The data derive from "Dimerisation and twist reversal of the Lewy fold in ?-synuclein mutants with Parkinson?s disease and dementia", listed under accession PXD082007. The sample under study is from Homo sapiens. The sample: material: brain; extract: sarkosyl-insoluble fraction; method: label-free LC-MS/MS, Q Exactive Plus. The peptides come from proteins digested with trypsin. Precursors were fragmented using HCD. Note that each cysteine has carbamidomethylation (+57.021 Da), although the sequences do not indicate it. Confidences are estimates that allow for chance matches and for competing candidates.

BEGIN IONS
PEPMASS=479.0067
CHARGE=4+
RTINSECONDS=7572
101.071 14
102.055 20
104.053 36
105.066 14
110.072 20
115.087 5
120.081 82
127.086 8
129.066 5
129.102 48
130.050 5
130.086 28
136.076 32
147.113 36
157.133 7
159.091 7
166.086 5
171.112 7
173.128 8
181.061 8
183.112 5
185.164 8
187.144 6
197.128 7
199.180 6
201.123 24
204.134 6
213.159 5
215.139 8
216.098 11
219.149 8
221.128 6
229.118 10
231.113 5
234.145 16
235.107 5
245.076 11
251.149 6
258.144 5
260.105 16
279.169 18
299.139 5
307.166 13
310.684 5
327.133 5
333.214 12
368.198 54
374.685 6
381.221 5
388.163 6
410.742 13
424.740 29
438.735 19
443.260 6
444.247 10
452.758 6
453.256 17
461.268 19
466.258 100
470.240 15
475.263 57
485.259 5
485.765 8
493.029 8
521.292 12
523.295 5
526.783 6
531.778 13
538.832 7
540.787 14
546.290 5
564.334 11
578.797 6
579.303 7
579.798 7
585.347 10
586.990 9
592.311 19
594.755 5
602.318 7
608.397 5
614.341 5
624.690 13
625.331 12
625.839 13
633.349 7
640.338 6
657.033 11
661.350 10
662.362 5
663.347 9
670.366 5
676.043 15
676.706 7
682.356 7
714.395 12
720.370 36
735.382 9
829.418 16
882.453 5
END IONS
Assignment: IRGGHVDLTMLGAMQVSK - 99%
Precursor mass error: -2.4 ppm | Intensity explained: 53% | Bonds covered: 13 of 17 | Precursor neutral mass: 1911.998 Da | Peptide ends: one end was not made by the enzyme | Order taken from the database: I1-H5
Matched peaks:
m/z 101.071: Q immonium
m/z 104.053: M immonium
m/z 110.072: H immonium
m/z 127.086: b2-NH3++
m/z 129.066: internal GA
m/z 129.102: y1-H2O+
m/z 130.086: y1-NH3+
m/z 147.113: y1+
m/z 171.112: internal LG
m/z 187.144: internal LT-CO
m/z 197.128: internal LT-H2O
m/z 201.123: internal DL-CO
m/z 215.139: internal LT
m/z 229.118: internal DL
m/z 234.145: y2+
m/z 260.105: internal MQ
m/z 310.684: b6++
m/z 333.214: y3+
m/z 368.198: b7++
m/z 388.163: internal GAMQ
m/z 424.740: b8++
m/z 443.260: y4-H2O+
m/z 444.247: y4-NH3+
m/z 461.268: y4+
m/z 466.258: b9-H2O++
m/z 475.263: b9++
m/z 521.292: b5+
m/z 531.778: b10-H2O++
m/z 540.787: b10++
m/z 592.311: y5+
m/z 625.839: b12++
m/z 661.350: b13++
m/z 663.347: y6+
m/z 720.370: y7+
m/z 735.382: b7+